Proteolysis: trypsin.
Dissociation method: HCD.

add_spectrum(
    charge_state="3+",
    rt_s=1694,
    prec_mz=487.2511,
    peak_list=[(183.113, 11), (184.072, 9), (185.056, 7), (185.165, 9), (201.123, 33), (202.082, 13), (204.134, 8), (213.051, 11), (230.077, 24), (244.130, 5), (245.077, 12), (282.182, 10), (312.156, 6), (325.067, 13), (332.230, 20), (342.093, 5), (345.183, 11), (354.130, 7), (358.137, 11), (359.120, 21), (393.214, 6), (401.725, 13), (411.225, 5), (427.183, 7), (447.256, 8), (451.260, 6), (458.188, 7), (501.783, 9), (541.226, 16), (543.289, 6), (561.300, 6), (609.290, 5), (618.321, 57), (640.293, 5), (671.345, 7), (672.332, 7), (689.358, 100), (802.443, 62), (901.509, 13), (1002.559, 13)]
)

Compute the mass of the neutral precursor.
Result 1458.731 Da; calc: (m/z − 1.00728) × 3.

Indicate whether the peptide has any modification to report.
No.

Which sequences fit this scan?
#1 NDEVTVIAGNDKGK, confident, 99%

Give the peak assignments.
183.113 is int VT-H2O, 201.123 is int VT, 202.082 is a(2), 204.134 is y(2), 213.051 is b(2)-NH3, 230.077 is b(2), 244.130 is int DK, 245.077 is int DE, 332.230 is y(3), 342.093 is b(3)-NH3, 345.183 is y(7)^2, 358.137 is int AGND, 359.120 is b(3), 393.214 is y(8)-NH3^2, 401.725 is y(8)^2, 447.256 is y(4), 451.260 is y(9)^2, 458.188 is b(4), 501.783 is y(10)^2, 541.226 is b(5)-H2O, 543.289 is y(5)-H2O, 561.300 is y(5), 618.321 is y(6), 640.293 is b(6)-H2O, 671.345 is y(7)-H2O, 672.332 is y(7)-NH3, 689.358 is y(7), 802.443 is y(8), 901.509 is y(9), 1002.559 is y(10)

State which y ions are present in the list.
y2, y3, y4, y5, y6, y7, y8, y9 and y10.

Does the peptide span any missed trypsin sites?
The chain stayed uncut after K12, which makes 1.

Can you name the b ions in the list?
b2, b3 and b4.